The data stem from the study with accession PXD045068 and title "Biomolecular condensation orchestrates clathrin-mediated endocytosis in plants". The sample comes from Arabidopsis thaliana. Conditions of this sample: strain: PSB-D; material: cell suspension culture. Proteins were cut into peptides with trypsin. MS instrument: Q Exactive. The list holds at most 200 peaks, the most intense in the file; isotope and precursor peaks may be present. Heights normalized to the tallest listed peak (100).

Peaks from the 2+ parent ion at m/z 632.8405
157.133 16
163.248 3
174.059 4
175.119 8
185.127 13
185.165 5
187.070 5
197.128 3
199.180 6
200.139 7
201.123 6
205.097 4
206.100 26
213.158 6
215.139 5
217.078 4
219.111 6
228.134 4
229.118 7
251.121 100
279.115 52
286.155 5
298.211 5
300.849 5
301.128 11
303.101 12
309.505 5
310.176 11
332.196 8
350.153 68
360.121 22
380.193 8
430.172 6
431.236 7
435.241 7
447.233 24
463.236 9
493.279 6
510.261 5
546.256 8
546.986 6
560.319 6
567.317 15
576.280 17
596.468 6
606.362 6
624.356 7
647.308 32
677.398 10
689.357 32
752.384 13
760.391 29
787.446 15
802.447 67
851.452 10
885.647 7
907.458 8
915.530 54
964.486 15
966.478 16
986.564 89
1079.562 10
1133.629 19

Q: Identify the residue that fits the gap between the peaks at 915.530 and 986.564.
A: The gap is 71.034, which matches alanine (A), residue mass 71.037.

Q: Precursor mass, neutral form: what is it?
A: That works out to 1263.666 Da: (m/z − 1.00728) × 2.

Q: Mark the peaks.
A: 157.133 = internal-AI-28 | 185.127 = internal-AI | 219.111 = internal-FA | 251.121 = a2 | 279.115 = b2 | 298.211 = internal-AIL | 301.128 = internal-HY | 310.176 = y2 | 332.196 = internal-FAI | 350.153 = b3 | 380.193 = internal-LEH | 430.172 = internal-EHY | 435.241 = a4 | 447.233 = y3 | 463.236 = b4 | 493.279 = internal-LLEH | 567.317 = y9(2+) | 576.280 = y4 | 689.357 = y5 | 802.447 = y6 | 915.530 = y7 | 986.564 = y8 | 1133.629 = y9

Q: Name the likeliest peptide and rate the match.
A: MFAILLEHYK
Confidence: 0.99
Other contenders: none found

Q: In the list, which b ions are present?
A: b2, b3 and b4.